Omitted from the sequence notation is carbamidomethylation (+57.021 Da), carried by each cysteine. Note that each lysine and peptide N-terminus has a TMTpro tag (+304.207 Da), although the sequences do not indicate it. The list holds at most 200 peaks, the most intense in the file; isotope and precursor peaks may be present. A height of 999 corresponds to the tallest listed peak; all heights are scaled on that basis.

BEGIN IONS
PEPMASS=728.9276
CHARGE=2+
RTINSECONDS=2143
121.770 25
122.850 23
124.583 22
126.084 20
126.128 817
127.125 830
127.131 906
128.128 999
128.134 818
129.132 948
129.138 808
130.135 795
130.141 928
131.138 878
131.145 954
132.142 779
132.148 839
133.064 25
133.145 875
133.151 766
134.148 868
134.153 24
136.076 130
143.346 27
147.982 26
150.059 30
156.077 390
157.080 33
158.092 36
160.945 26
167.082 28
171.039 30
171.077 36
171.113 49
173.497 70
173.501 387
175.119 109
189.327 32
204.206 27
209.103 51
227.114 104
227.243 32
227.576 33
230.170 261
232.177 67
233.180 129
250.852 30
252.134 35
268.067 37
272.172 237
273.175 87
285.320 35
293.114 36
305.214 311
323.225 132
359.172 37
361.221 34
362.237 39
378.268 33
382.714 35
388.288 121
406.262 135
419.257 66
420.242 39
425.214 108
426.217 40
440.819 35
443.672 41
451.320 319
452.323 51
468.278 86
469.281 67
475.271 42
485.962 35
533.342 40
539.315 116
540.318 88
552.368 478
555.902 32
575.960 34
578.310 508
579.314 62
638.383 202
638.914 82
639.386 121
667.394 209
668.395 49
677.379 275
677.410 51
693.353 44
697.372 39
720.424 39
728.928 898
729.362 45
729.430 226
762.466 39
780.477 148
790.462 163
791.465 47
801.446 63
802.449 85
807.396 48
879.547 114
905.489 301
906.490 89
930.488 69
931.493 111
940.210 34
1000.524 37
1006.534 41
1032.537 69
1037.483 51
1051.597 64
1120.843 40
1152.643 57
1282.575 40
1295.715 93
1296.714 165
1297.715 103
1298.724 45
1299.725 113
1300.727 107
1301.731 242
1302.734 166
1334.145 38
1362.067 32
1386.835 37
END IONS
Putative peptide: TGDVIDTK (99%)
Modified residues: only the fixed ones; Mass error: -1.6 ppm; Share of listed intensity explained: 74%; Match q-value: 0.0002; Source protein: Protein FAM3C (Fam3c, Q810F4); Location: 113-120; Species: Rattus norvegicus; Observed mass: 1455.841 Da; Order not fixed by the main ion series: G2-D3
Marked peaks: [(126.128, "reporter"), (127.125, "reporter"), (127.131, "reporter"), (128.128, "reporter"), (128.134, "reporter"), (129.132, "reporter"), (129.138, "reporter"), (130.135, "reporter"), (130.141, "reporter"), (131.138, "reporter"), (131.145, "reporter"), (132.142, "reporter"), (132.148, "reporter"), (133.145, "reporter"), (133.151, "reporter"), (134.148, "reporter"), (134.153, "reporter"), (305.214, "tag ion"), (378.268, "a1"), (406.262, "b1"), (451.320, "y1"), (452.323, "y1+i"), (552.368, "y2"), (578.310, "b3"), (579.314, "b3+i"), (667.394, "y3"), (668.395, "y3+i"), (677.379, "b4"), (728.928, "parent^2"), (729.430, "parent^2+i"), (762.466, "y4-H2O"), (780.477, "y4"), (790.462, "b5"), (791.465, "b5+i"), (879.547, "y5"), (905.489, "b6"), (906.490, "b6+i"), (1006.534, "b7"), (1051.597, "y7")]

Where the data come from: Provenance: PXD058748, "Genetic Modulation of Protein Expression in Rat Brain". Sample organism: Rattus norvegicus. Conditions of this sample: material: whole brain. Digestion enzyme: trypsin. Fragmentation by HCD; spectra measured on Orbitrap Fusion.